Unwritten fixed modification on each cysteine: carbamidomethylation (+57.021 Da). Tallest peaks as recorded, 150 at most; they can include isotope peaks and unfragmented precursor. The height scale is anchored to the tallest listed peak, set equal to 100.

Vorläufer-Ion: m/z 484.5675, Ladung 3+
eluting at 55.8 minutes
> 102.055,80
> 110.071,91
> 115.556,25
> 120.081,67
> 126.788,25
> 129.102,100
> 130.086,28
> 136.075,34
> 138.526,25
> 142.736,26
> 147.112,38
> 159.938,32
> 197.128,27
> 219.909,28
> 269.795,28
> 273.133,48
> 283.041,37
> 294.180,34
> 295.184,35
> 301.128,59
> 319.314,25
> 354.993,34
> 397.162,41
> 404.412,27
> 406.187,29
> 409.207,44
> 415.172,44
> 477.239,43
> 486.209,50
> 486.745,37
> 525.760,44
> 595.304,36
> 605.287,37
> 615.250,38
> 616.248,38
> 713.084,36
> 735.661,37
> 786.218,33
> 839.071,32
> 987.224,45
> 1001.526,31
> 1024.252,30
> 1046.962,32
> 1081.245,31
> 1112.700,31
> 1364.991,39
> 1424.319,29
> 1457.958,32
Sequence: HYNAELESVDFK, 0.90
Chemical formula: C65H94N16O22
Precursor error: +5.4 ppm
Cleavages seen: 8 of 11
From protein: Serpin B6 (LOC115569725, A0A671Z2S5)
Species: Sparus aurata
Measured neutral mass: 1450.681 Da
Stretches of unproven order: H1-Y2, L6-E7, S8-V9
Fragment assignments: 129.102: y1-H2O | 110.071: imm H | 102.055: imm E | 120.081: imm F | 301.128: b2 | 486.209: b4 | 273.133: a2 | 409.207: y3 | 415.172: b3 | 397.162: b3-H2O | 147.112: y1 | 615.250: b5 | 595.304: y5 | 136.075: imm Y | 294.180: y2 | 130.086: y1-NH3

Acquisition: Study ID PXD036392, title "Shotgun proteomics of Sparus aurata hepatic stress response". Organism: Sparus aurata. Experimental condition: material: liver; trial: overcrowding; time: 54 days. For digestion, trypsin was used. The data come from Q Exactive.